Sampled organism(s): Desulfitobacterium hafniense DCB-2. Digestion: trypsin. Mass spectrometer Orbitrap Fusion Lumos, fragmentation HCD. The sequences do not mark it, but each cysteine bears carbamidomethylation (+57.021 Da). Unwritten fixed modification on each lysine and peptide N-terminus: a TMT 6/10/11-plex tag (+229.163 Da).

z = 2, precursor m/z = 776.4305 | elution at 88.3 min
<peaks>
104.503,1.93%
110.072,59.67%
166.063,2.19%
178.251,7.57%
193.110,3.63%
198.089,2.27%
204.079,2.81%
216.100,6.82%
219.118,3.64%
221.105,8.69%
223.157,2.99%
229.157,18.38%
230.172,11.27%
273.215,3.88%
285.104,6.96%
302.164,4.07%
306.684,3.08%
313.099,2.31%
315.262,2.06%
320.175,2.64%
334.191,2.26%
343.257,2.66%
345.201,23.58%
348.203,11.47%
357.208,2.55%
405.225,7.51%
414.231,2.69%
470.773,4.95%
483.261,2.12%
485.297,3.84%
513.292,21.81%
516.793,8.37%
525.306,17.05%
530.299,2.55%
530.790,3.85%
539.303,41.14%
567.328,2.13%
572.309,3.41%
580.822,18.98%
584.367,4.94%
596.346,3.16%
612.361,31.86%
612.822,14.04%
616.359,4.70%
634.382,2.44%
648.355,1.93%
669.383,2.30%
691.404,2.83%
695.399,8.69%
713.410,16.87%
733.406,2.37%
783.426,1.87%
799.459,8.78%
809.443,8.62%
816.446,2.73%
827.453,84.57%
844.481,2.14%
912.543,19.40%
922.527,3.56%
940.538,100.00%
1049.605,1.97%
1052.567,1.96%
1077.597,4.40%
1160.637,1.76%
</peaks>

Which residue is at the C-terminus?
Leucine or isoleucine [L/I].

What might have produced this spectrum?
DPAVTNLHM(+15.99)VPL
P(correct): 0.99
Competing matches: none

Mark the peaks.
y2 (229.157); b1 (345.201); b3 (513.292); b4 (612.361); b5 (713.410); b6 (827.453); b7 (940.538); b8 (1077.597); b8++ (539.303); b9++ (612.822); b5-H2O (695.399); b6-H2O (809.443); b7-H2O (922.527); b8-H2O++ (530.299); b8-NH3++ (530.790); b9-CH4SO (1160.637); a3 (485.297); a4 (584.367); a6 (799.459); a7 (912.543); a8 (1049.605); internal-TN-H2O (198.089); internal-TN (216.100); internal-HM(+15.99) (285.104); internal-PAVTN (483.261); internal-PAVTNL (596.346); immonium H (110.072); tag ion (230.172)

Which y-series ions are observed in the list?
y2.

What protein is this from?
Trimethylamine-N-oxide reductase (Cytochrome c) (Dhaf_4918, B8G0H6), residues 168 to 179.

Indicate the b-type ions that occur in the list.
b1, b3, b4, b5, b6, b7, b8 and b9.

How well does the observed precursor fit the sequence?
Error +8.7 ppm vs. calculated m/z 776.4238.